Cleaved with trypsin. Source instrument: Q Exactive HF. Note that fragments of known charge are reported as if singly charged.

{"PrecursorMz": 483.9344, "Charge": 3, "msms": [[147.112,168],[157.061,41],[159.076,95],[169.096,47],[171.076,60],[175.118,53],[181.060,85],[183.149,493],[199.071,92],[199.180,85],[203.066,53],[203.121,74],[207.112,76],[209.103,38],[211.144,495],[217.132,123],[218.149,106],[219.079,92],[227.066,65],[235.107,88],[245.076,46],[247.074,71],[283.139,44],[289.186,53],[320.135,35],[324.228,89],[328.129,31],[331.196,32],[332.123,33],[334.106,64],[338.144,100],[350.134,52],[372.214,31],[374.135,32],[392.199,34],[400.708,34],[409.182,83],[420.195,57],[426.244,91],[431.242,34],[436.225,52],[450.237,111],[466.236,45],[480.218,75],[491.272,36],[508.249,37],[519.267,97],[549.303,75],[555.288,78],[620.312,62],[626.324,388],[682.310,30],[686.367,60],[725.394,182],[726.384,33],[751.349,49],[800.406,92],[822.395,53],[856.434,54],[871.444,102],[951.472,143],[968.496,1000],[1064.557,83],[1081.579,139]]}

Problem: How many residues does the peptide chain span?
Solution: The peptide has 14 residues.

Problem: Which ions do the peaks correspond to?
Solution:
147.112	y1
218.149	y2
450.237	y4
549.303	y5
686.367	y6
800.406	y7
400.708	y7²⁺
871.444	y8
436.225	y8²⁺
968.496	y9
1081.579	y10
431.242	y12³⁺
159.076	b2
951.472	y9-NH3
1064.557	y10-NH3
725.394	precursor²⁺
283.139	internal PAN
324.228	internal PLL
420.195	internal PANH
519.267	internal PANHV
620.312	internal PANHVT

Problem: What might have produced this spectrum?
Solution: ASPLLPANHVTMAK
Conf.: very high
Other contenders: none close